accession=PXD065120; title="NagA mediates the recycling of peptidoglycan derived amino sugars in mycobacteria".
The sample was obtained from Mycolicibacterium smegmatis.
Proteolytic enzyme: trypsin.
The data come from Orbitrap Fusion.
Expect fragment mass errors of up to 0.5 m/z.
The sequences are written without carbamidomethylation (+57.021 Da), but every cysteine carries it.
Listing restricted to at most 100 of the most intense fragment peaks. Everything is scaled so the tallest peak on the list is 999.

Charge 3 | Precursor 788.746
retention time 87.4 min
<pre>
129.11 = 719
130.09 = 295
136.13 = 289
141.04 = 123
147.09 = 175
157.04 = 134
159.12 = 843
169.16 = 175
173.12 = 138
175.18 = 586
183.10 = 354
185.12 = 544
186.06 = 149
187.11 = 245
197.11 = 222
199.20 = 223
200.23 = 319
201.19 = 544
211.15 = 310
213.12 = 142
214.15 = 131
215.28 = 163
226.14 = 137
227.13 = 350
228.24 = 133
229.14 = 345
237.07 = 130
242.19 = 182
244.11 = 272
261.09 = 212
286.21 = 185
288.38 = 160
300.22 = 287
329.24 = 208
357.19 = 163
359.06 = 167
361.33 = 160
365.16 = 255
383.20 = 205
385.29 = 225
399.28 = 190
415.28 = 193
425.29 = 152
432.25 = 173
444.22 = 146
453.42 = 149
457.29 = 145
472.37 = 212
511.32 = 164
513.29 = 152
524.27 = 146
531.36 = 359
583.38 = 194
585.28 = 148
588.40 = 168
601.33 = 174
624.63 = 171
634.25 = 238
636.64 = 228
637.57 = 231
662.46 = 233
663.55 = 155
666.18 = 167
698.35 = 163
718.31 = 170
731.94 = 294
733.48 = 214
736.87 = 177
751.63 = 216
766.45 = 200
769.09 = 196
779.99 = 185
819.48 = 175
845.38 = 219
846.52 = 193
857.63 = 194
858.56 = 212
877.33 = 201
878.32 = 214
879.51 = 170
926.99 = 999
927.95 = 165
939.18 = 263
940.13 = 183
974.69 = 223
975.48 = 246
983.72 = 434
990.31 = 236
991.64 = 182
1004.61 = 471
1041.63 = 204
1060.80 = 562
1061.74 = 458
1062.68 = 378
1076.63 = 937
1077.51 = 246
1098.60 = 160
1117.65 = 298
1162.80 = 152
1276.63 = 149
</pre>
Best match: VIWLSQTTLSVDETMETVRR (99%)
Mods: none; Chemical formula: C102H170N28O34S; Calculated mass: 2363.2155 Da; Share of listed intensity explained: 25%; Bonds covered: 8 of 19; Measured neutral mass: 2363.216 Da; Order not fixed by the main ion series: V1-I2, S5-Q6, T8-E13, T14-E16, T17-R19
Annotation:
  159.12 imm(W)
  175.18 y1
  185.12 a2
  200.23 b3++
  213.12 b2
  399.28 b3
  513.29 y4-H2O or y13+++
  531.36 y4
  718.31 y12++ or y18+++
  736.87 b13++
  769.09 y13++
  819.48 y14++
  926.99 y16++
  983.72 y17++
  1076.63 y18++